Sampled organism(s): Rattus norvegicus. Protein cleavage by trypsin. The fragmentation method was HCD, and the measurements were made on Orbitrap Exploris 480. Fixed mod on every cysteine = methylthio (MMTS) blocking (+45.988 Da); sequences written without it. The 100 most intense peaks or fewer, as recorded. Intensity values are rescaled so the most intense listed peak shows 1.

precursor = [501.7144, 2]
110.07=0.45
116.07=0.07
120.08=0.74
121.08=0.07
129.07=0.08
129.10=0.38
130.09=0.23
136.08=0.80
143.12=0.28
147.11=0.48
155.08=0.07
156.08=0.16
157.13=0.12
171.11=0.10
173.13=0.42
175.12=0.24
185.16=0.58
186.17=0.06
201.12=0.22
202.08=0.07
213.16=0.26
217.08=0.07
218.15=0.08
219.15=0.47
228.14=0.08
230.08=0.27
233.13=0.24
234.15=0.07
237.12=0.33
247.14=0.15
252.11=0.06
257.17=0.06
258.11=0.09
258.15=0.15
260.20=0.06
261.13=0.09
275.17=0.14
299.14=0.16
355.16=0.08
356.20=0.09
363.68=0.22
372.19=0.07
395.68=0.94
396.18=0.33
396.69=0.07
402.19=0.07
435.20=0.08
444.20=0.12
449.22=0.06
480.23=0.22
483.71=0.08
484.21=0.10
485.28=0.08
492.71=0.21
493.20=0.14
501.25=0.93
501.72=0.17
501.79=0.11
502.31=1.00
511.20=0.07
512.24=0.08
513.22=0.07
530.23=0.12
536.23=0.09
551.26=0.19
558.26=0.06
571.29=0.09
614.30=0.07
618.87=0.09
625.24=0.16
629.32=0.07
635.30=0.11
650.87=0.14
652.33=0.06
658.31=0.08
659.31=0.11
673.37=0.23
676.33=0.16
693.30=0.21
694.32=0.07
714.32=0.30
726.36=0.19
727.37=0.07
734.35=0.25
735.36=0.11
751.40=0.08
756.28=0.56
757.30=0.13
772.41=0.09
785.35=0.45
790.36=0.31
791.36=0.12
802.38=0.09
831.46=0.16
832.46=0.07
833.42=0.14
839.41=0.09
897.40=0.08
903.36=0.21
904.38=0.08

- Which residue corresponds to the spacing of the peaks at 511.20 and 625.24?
  The match is asparagine (N): gap 114.04, residue mass 114.04.

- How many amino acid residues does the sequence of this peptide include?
  8 residues long.

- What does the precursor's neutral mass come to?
  1001.414 Da = 2 × (m/z − 1.00728).

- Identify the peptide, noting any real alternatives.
  VFMNCQSK
Certainty: 99%
Lower-ranked matches: none in contention

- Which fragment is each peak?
  120.08 (F immonium), 121.08 (F immonium 13C), 129.10 (y1-H2O), 130.09 (y1-NH3), 147.11 (y1), 219.15 (a2), 234.15 (y2), 247.14 (b2), 492.71 (parent-H2O²⁺), 493.20 (parent-NH3²⁺), 511.20 (y4), 625.24 (y5), 756.28 (y6), 903.36 (y7)